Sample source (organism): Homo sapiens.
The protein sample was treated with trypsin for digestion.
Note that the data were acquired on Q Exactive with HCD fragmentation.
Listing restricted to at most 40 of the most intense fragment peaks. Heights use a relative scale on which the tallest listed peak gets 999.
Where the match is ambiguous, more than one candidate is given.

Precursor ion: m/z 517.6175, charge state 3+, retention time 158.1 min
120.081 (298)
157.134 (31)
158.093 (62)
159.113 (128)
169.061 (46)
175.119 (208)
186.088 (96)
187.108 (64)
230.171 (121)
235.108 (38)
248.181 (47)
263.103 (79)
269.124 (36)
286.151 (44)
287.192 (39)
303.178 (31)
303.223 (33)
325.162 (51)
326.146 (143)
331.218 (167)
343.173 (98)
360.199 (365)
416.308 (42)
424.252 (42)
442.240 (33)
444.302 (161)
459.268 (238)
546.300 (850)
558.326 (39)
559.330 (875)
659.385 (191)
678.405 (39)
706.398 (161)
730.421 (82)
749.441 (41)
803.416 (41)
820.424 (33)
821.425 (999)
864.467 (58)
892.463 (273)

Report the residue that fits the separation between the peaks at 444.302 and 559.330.
Gap: 115.028 | Match: aspartate (D) | Residue mass: 115.027

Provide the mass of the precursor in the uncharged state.
Result 1549.831 Da; calc: (m/z − 1.00728) × 3.

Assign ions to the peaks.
{"175.119": "y1 +R", "303.178": "y2 +Q", "360.199": "y3 +G", "459.268": "y4 +V", "546.300": "y5 +S", "659.385": "y6 +L", "730.421": "y7 +A", "331.218": "b1 +[+229.1629]-T", "444.302": "b2 +L", "559.330": "b3 +D", "706.398": "b4 +F", "821.425": "b5 +D", "892.463": "b6 +A", "158.093": "y1-NH3", "286.151": "y2-NH3", "343.173": "y3-NH3", "442.240": "y4-NH3", "803.416": "b5-H2O", "303.223": "a1", "416.308": "a2", "678.405": "a4", "864.467": "a6", "159.113": "int SV-CO", "186.088": "int GQ", "187.108": "int SV", "235.108": "int DF-CO", "263.103": "int DF", "120.081": "immonium F", "230.171": "tag ion"}

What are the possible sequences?
1. [+229.1629]-TLDFDALSVGQR (confidence 99%)